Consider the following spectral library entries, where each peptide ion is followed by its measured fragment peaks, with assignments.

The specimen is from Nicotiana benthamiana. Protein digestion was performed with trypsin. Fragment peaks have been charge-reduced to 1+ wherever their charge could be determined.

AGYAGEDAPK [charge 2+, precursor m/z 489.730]
101.071	73	a2
120.081	164	?
129.066	65	b2
129.102	140	y1-H2O
130.086	46	y1-NH3
131.082	56	?
136.076	999	imm. Y
138.055	114	?
147.113	105	y1
159.076	65	?
175.119	107	?
180.102	64	?
193.097	159	internal GY-CO
207.113	73	internal YA-CO
221.092	71	internal GY
235.107	80	internal YA
244.165	266	y2
263.102	78	?
292.129	189	b3
315.202	66	y3
400.984	57	?
418.995	64	?
519.253	52	?
616.293	499	y6
677.353	69	?
687.330	585	y7
699.358	40	?
717.269	46	?
718.346	77	?
723.340	57	?
724.343	134	?
738.303	53	?
748.388	70	?
756.380	43	?
757.383	95	?
819.426	49	?
850.394	91	y8
895.446	56	?
907.414	130	y9
959.453	49	?
Assignment confidence: 99%